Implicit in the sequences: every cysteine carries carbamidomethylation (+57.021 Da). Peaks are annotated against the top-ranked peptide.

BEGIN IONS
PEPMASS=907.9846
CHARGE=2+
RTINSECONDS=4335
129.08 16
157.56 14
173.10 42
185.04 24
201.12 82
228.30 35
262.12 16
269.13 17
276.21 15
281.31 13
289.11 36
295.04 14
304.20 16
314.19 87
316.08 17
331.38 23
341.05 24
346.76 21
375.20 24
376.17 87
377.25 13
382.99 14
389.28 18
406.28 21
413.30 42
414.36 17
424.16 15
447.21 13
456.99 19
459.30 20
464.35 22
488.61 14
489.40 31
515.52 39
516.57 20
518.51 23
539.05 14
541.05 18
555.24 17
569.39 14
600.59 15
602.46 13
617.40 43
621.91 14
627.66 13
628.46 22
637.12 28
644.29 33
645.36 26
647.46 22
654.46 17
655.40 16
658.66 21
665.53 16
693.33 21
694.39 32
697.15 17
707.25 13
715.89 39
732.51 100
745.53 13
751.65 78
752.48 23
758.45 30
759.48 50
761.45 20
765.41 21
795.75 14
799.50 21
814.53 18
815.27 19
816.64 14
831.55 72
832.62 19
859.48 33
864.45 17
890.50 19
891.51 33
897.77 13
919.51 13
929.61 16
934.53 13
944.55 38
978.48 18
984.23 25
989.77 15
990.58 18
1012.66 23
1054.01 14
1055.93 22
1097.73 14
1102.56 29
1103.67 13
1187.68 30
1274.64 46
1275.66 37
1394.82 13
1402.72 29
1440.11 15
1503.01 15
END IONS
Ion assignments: 289.11 (y2 +NR); 376.17 (y3 +S); 489.40 (y4 +I); 617.40 (y5 +Q); 732.51 (y6 +D); 831.55 (y7 +V); 944.55 (y8 +I); 1187.68 (y10 +DQ); 1274.64 (y11 +S); 1402.72 (y12 +Q); 751.65 (y13 2+ +V); 864.45 (y15 2+ +LL); 201.12 (b2 +SL); 314.19 (b3 +L); 413.30 (b4 +V); 628.46 (b6 +QS); 173.10 (a2); 377.25 (y3 M+1); 832.62 (y7 M+1); 1275.66 (y11 M+1)
Best candidate: SLLVQSDQIVDQISNR (99%)
PTMs: none
Elemental formula: C76H131N23O28
Monoisotopic mass: 1813.9534 Da
Error: +0.7 ppm
Explained intensity: 38%
Cleavages seen: 13 of 15
Precursor neutral mass: 1813.955 Da

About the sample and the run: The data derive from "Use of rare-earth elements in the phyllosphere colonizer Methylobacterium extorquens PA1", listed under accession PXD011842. Origin (species): Methylorubrum extorquens PA1. Conditions of this sample: strain: PA1; material: bacterial cells. Protein cleavage by trypsin. Instrument used: Orbitrap Fusion. Fragmentation used: HCD. Fragments were measured at unit resolution, so match them within 0.5 m/z.